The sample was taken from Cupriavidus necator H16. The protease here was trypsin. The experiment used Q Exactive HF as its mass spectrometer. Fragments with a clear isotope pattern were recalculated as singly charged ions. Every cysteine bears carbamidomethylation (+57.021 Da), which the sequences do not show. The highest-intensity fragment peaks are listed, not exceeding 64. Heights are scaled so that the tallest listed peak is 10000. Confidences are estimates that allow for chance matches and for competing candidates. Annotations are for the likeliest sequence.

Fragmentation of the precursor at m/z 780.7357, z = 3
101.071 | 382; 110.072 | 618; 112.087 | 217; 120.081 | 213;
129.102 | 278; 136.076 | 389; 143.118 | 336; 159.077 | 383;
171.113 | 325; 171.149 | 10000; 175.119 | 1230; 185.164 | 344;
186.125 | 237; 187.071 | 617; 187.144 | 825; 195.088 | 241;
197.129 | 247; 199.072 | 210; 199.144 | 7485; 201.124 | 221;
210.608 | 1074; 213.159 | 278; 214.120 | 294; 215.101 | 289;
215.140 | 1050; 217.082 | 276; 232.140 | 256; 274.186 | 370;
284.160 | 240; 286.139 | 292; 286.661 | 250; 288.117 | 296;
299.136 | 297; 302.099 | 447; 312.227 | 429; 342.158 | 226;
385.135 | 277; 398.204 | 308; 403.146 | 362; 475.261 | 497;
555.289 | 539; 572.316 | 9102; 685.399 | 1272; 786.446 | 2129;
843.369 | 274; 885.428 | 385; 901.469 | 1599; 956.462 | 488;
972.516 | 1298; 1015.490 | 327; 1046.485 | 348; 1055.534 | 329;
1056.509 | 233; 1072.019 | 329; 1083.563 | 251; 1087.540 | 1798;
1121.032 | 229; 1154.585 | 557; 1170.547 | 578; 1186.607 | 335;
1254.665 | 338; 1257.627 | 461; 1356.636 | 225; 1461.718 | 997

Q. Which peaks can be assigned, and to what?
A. 175.119 y1 +R; 274.186 y2 +V; 475.261 y4 +SN; 572.316 y5 +P; 286.661 y5++; 685.399 y6 +L; 786.446 y7 +T; 901.469 y8 +D; 972.516 y9 +A; 1087.540 y10 +D; 1186.607 y11 +V; 1257.627 y12 +A; 1461.718 y14 +GF; 199.144 b2 +VV; 312.227 b3 +I; 1083.563 b10; 1154.585 b11 +A; 555.289 y5-NH3; 171.149 a2; 143.118 AV-CO internal; 159.077 DA-CO internal; 171.113 AV internal; 185.164 VI-CO internal; 186.125 NV-CO internal; 187.071 DA internal; 187.144 IT-CO internal; 195.088 HG internal; 197.129 IT-H2O internal; 199.072 DT-H2O internal; 213.159 VI internal; 214.120 NV internal; 215.101 VD internal; 215.140 IT internal; 217.082 DT internal; 286.139 AVD internal; 288.117 ADT internal; 299.136 PSN internal; 302.099 DAD internal; 342.158 HGF internal; 398.204 PSNV internal; 403.146 DADT internal; 101.071 immonium Q; 110.072 immonium H; 112.087 immonium R-NH3; 120.081 immonium F

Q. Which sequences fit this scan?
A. VVITSQNHGFAVDADTLPSNVR
Match probability: 99%

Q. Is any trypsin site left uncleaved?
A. No missed cleavages.

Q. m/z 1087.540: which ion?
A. Peak at m/z 1087.540, assigned y10: the last 10 residues (DADTLPSNVR), charge 1+.